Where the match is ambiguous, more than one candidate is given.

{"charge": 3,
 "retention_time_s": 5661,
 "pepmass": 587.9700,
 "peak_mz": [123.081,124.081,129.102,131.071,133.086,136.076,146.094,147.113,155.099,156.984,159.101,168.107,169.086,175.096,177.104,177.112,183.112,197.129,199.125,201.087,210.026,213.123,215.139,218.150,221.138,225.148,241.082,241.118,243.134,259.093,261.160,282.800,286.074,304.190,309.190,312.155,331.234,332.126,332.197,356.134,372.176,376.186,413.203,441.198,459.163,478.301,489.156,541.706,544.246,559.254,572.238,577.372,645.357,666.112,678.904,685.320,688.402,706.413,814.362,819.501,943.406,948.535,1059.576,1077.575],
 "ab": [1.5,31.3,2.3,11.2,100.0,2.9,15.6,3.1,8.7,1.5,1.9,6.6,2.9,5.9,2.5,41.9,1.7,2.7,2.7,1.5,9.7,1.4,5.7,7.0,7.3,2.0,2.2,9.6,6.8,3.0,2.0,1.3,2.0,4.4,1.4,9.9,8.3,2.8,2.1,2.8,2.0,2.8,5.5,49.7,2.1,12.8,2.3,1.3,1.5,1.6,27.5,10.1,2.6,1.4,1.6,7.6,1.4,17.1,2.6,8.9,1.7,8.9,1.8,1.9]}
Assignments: y1 147.113, y2 218.150, y3 331.234, y4 478.301, y5 577.372, y6 706.413, y7 819.501, y8 948.535, y9 1077.575, b2 241.118, b3 312.155, b4 441.198, b5 572.238, b6 685.320, b7 814.362, b8 943.406, y1-H2O 129.102, y6-H2O 688.402, y9-H2O 1059.576, a2 213.123, a4 413.203, a5 544.246, int(AEM) 332.126, int(FLA) 332.197, int(LEE) 372.176, int(EVF) 376.186
Ranked matches: {"[+26.0157]-VDAEMLEELEVFLAK": "90%"}
Monoisotopic mass: 1760.8906 Da
Explained intensity: 41%
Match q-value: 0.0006
Source protein: Phosphomethylpyrimidine synthase (thiC, Q55894)
Protein's organism: Synechocystis sp.
Order not fixed by the main ion series: V1-D2

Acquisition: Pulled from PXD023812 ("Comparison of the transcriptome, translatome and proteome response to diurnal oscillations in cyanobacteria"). In terms of species, the sample is from Synechocystis sp. PCC 6803 substr. GT-I. Conditions of this sample: strain: PCC 6803 substrain GT-I; material: cells; medium: BG-11; setting: turbidostat photobioreactor, artificial day-night light regime, 7% CO2. Peptides were produced with trypsin as the protease. Fragmentation was carried out by HCD, with Q Exactive HF as the instrument.